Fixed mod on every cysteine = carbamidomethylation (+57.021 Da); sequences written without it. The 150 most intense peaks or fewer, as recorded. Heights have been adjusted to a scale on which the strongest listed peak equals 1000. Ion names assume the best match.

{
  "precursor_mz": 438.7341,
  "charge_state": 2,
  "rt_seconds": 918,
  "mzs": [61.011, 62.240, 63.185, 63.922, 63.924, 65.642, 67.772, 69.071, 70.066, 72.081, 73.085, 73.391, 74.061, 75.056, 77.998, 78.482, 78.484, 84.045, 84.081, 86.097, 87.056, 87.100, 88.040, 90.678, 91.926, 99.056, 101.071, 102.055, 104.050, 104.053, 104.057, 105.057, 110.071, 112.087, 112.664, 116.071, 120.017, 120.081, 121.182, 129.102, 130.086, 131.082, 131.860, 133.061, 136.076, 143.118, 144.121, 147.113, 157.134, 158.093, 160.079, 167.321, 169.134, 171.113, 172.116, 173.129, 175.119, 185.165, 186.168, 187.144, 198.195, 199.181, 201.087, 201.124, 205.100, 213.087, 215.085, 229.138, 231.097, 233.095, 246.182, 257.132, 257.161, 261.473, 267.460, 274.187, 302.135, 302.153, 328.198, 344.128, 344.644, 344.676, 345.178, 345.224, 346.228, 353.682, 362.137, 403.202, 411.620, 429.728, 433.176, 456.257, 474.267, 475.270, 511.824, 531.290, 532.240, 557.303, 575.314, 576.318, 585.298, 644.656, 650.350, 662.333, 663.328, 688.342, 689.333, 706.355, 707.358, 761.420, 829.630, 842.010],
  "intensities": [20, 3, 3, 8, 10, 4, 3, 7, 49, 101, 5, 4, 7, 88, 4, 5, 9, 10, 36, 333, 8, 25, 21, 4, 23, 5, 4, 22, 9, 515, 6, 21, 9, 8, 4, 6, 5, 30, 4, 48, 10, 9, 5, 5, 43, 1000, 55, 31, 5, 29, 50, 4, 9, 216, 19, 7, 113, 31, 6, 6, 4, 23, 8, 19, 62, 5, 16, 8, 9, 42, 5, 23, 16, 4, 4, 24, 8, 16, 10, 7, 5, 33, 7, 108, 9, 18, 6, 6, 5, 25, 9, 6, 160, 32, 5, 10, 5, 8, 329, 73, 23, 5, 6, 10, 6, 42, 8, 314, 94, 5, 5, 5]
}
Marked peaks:
mz,ion
175.12,y1
274.19,y2
345.22,y3
474.27,y4
575.31,y5
706.36,y6
353.68,y6(2+)
171.11,b2
302.15,b3
403.20,b4
532.24,b5
158.09,y1-17
257.16,y2-17
328.20,y3-17
456.26,y4-18
557.30,y5-18
688.34,y6-18
689.33,y6-17
344.68,y6-18(2+)
143.12,a2
429.73,parent-18(2+)
201.09,EA internal
205.10,MT-28 internal
213.09,TE-18 internal
215.09,MT-18 internal
231.10,TE internal
233.10,MT internal
302.14,TEA internal
344.13,MTE-18 internal
362.14,MTE internal
433.18,MTEA internal
72.08,imm(V)
74.06,imm(T)
84.05,imm(E-18)
86.10,imm(L/I)
102.06,imm(E)
104.05,imm(M)
112.09,imm(R-17)
73.09,imm(V) 13C
87.10,imm(L/I) 13C
105.06,imm(M) 13C
144.12,a2 13C
172.12,b2 13C
345.18,y6-18(2+) 13C
346.23,y3 13C
475.27,y4 13C
576.32,y5 13C
707.36,y6 13C
Peptide candidates:
1) GIMTEAVR	99%
Mods: none; Formula: C36H65N11O12S; Theoretical neutral mass: 875.4535 Da; Error: +0.2 ppm; Matched intensity: 83%; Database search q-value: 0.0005; Protein: GCN5-related N-acetyltransferase (Cthe_0233, A3DBZ3); Residues: 115-122; Protein's organism: Acetivibrio thermocellus; Neutral mass: 875.454 Da

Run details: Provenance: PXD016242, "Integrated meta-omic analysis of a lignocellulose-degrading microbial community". The sample: organism: SEM1b microbial consortium (Ruminiclostridium thermocellum, Coprothermobacter proteolyticus, Methanothermobacter thermautotrophicus and others); material: cells from culture; medium: spruce cellulose medium; time: 13 h. Protease for the digest: trypsin. Acquired on Q Exactive with HCD.